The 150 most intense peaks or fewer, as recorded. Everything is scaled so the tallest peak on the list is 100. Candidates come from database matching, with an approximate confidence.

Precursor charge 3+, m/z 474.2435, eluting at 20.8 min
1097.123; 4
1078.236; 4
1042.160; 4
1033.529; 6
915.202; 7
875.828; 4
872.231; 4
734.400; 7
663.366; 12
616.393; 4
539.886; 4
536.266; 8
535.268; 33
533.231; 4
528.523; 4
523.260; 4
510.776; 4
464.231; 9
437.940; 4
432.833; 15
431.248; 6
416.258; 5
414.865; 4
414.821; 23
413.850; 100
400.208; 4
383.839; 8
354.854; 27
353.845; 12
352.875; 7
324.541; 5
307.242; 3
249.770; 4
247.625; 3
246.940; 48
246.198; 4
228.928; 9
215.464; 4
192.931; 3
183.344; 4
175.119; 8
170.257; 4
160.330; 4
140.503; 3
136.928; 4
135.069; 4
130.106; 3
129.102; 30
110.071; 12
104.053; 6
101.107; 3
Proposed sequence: KMQANNAKAMSAR
Match confidence: 99%
Not ruled out: none close
Molecular formula: C56H101N21O18S2 | Error: +0.8 ppm | Backbone bonds with an ion: 6 of 12 | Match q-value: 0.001 | Protein: Large ribosomal subunit protein eL29 (RPL29, P47914) | Position in protein: 56-68 | Protein's organism: Homo sapiens | Neutral mass: 1419.709 Da | Residues the ladder does not order: K1-Q3, A4-N6, M10-A12
Interpreted peaks: 101.107: a1, 104.053: M immonium, 175.119: y1, 464.231: y4, 535.268: y5, 663.366: y6, 734.400: y7, 1033.529: y10

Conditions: Species of origin: Homo sapiens. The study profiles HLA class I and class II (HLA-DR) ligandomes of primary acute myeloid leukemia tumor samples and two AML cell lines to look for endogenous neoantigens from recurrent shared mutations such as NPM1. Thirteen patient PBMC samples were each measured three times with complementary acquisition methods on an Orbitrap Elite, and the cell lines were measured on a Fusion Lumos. Sample conditions: material: peripheral blood mononuclear cells; clinical group: acute myeloid leukemia; extract: HLA-bound peptides (immunoprecipitation). Prep note: protease digestion skipped. The fragments were produced by HCD.